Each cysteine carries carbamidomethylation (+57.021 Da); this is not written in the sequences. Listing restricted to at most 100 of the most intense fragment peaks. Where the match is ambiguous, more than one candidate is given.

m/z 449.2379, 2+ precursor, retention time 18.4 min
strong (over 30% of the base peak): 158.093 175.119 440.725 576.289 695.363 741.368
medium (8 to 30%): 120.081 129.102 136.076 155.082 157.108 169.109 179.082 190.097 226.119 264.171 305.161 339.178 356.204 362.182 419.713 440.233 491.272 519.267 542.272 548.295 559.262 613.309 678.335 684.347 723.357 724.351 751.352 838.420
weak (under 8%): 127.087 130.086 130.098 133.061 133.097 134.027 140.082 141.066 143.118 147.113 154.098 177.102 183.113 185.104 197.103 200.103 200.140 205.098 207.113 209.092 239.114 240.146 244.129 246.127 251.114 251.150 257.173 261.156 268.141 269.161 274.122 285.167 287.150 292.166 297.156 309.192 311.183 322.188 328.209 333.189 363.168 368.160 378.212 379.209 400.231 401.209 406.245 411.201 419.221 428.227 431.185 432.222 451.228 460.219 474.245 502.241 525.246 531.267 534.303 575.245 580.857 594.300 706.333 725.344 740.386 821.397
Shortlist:
1. RGAAYGFR, probability 99%
Elemental formula: C40H60N14O10; Matched intensity: 71%; From protein: Formin-like protein 1 (FMNL1, O95466); Observed mass: 896.461 Da; Residues whose order the peaks leave open: none
Peak annotations:
| m/z | ion |
|---|---|
| 440.725 | precursor-NH3^2 |
| 175.119 | y1 |
| 576.289 | b6 |
| 741.368 | y7 |
| 695.363 | a7 |
| 158.093 | y1-NH3 |
| 120.081 | immonium F |
| 559.262 | b6-NH3 |
| 684.347 | y6 |
| 723.357 | b7 |
| 356.204 | b4 |
| 136.076 | immonium Y |
| 491.272 | a5 |
| 305.161 | y2-NH3 |
| 519.267 | b5 |
| 362.182 | b7^2 |
| 157.108 | y1-H2O |
| 548.295 | a6 |
| 613.309 | y5 |
| 542.272 | y4 |
| 440.233 | precursor-H2O^2 |
| 339.178 | b4-NH3 |
| 177.102 | internal-GF-CO |
| 379.209 | y3 |
| 502.241 | b5-NH3 |
| 525.246 | y4-NH3 |
| 197.103 | b2-NH3 |
| 706.333 | b7-NH3 |
| 328.209 | a4 |
| 205.098 | internal-GF |
| 368.160 | internal-YGF |
| 268.141 | b3-NH3 |
| 285.167 | b3 |
| 322.188 | y2 |
| 200.103 | internal-GAA |
| 363.168 | internal-GAAY |
| 257.173 | a3 |

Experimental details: Biological source: Homo sapiens. Sample conditions: clinical group: histologically normal; time: adult; material: CD4+ T cells; extract: basic reversed-phase peptide fractionation; method: basic reversed-phase fractionation, LTQ Orbitrap Elite; fraction: 18. Proteins were digested with trypsin. Peptides were fragmented with HCD.